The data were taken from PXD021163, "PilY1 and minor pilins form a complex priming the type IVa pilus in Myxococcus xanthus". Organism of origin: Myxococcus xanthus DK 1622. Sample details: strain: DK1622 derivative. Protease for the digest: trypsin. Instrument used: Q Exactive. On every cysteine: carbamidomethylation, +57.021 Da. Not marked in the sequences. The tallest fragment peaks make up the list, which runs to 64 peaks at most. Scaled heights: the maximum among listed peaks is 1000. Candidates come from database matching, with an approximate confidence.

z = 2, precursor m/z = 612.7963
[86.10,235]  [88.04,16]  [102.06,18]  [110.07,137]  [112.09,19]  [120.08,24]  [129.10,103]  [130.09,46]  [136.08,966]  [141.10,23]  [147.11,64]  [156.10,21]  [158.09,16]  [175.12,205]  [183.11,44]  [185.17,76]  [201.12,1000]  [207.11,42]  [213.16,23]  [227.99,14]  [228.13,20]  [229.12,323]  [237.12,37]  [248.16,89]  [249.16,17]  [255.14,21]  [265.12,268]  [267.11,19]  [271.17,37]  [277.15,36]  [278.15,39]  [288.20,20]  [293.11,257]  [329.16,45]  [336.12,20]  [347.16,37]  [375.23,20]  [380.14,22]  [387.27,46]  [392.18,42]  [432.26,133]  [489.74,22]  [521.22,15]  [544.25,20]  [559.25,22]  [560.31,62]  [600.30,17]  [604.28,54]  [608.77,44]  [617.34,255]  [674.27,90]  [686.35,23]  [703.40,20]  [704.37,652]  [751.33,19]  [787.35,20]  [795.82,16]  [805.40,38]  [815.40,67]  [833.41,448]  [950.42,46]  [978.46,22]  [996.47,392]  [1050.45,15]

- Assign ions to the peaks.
  175.12 -> y_1+ | 288.20 -> y_2+ | 375.23 -> y_3+ | 432.26 -> y_4+ | 560.31 -> y_5+ | 617.34 -> y_6+ | 704.37 -> y_7+ | 833.41 -> y_8+ | 996.47 -> y_9+ | 229.12 -> b_2+ | 392.18 -> b_3+ | 521.22 -> b_4+ | 158.09 -> y_1-NH3+ | 271.17 -> y_2-NH3+ | 815.40 -> y_8-H2O+ | 978.46 -> y_9-H2O+ | 489.74 -> y_9-H2O++ | 88.04 -> a_1+ | 201.12 -> a_2+ | 604.28 -> parent-NH3++ | 249.16 -> int. IY-CO | 265.12 -> int. YE-CO | 277.15 -> int. IY | 293.11 -> int. YE | 380.14 -> int. YES | 86.10 -> immonium L/I | 102.06 -> immonium E | 112.09 -> immonium R-NH3 | 136.08 -> immonium Y

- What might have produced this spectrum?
  DIYESGQGSIR
P(correct): 0.99
Other candidates: -